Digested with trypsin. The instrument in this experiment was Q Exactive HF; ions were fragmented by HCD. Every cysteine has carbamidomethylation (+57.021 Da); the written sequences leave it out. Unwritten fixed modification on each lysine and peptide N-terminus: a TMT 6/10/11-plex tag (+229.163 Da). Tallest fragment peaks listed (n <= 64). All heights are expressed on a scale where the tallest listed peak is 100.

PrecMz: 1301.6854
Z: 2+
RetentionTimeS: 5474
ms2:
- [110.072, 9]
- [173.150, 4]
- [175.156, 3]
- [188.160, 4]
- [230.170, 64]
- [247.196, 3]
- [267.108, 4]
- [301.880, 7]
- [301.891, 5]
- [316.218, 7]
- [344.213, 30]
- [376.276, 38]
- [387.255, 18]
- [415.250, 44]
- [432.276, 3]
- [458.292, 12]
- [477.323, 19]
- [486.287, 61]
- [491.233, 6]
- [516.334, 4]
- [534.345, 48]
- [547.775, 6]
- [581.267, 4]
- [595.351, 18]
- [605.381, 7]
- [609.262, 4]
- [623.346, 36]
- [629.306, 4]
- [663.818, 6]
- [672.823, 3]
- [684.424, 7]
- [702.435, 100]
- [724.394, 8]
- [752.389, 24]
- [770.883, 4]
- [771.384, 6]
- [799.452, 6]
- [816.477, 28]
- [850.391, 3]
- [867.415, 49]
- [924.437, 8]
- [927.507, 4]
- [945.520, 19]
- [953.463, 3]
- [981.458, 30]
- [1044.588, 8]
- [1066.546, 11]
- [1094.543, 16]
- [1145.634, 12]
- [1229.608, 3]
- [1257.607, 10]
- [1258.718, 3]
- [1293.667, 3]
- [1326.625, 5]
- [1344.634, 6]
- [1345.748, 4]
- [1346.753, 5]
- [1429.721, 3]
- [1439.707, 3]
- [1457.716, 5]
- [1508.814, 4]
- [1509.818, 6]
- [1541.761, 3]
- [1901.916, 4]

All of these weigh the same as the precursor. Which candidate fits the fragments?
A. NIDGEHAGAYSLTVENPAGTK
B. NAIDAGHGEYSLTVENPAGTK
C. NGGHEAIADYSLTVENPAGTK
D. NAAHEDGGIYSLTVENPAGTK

D fits best.

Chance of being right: 99%
Identified fragments: 110.072 [Imm-H], 230.170 [whole tag], 267.108 [HE internal], 316.218 [a1], 344.213 [b1], 376.276 [y1], 387.255 [a2], 415.250 [b2], 458.292 [a3], 477.323 [y2], 486.287 [b3], 516.334 [y3-H2O], 534.345 [y3], 595.351 [a4], 605.381 [y4], 623.346 [b4], 629.306 [b10 2+], 663.818 [b11-H2O 2+], 672.823 [b11 2+], 684.424 [y5-H2O], 702.435 [y5], 724.394 [a5], 752.389 [b5], 770.883 [b13-H2O 2+], 771.384 [b13-H2O 2+ isotope], 799.452 [y6-NH3], 816.477 [y6], 850.391 [b6-NH3], 867.415 [b6], 924.437 [b7], 927.507 [y7-H2O], 945.520 [y7], 953.463 [a8], 981.458 [b8], 1044.588 [y8], 1066.546 [a9], 1094.543 [b9], 1145.634 [y9], 1229.608 [a10], 1257.607 [b10], 1258.718 [y10], 1326.625 [b11-H2O], 1344.634 [b11], 1345.748 [y11], 1346.753 [y11 isotope], 1429.721 [a12], 1439.707 [b12-H2O], 1457.716 [b12], 1508.814 [y12], 1509.818 [y12 isotope]